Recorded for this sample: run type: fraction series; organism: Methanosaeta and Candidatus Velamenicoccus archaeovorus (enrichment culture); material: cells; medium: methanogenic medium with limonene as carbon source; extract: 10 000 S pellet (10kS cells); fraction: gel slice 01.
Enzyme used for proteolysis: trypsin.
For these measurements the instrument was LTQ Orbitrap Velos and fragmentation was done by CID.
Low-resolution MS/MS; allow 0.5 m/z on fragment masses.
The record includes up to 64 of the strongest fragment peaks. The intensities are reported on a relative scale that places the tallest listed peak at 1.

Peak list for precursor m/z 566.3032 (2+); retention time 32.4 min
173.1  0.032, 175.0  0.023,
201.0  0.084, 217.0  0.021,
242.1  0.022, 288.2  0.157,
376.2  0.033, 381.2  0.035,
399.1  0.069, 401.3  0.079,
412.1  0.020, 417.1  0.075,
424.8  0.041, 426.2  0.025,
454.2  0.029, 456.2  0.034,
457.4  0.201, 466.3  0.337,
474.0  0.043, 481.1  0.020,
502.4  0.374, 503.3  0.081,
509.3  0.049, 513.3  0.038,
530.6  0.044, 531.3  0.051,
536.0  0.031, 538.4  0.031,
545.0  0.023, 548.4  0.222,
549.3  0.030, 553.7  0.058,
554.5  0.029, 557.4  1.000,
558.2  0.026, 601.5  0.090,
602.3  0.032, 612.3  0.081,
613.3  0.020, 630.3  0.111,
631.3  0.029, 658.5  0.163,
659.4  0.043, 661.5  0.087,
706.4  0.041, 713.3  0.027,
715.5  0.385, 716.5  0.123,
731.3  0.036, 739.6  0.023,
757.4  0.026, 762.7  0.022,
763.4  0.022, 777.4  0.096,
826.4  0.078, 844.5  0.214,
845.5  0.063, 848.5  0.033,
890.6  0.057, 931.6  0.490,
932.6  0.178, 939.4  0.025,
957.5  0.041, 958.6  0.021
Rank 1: AESEGGVTILR
Confidence in the match: very strong, 99%
Mods: none
Elemental formula: C47H82N14O18
Measured neutral mass: 1130.592 Da
Labelled peaks: y1 (175.0) | y3 (401.3) | y4 (502.4) | y5 (601.5) | y6 (658.5) | y7 (715.5) | y8 (844.5) | y9 (931.6) | y9²⁺ (466.3) | b2 (201.0) | b4 (417.1) | b6 (531.3) | b7 (630.3) | b8 (731.3) | b10 (957.5) | y9-H2O²⁺ (457.4) | b4-H2O (399.1) | b5-H2O (456.2) | b6-H2O (513.3) | b7-H2O (612.3) | b8-H2O (713.3) | b9-H2O (826.4) | a2 (173.1) | b3 or y2 (288.2) | parent-H2O²⁺ (557.4) | y4 isotope (503.3) | b7-H2O isotope (613.3) | b7 isotope (631.3) | y6 isotope (659.4) | y7 isotope (716.5) | y8 isotope (845.5) | y9 isotope (932.6) | b10 isotope (958.6)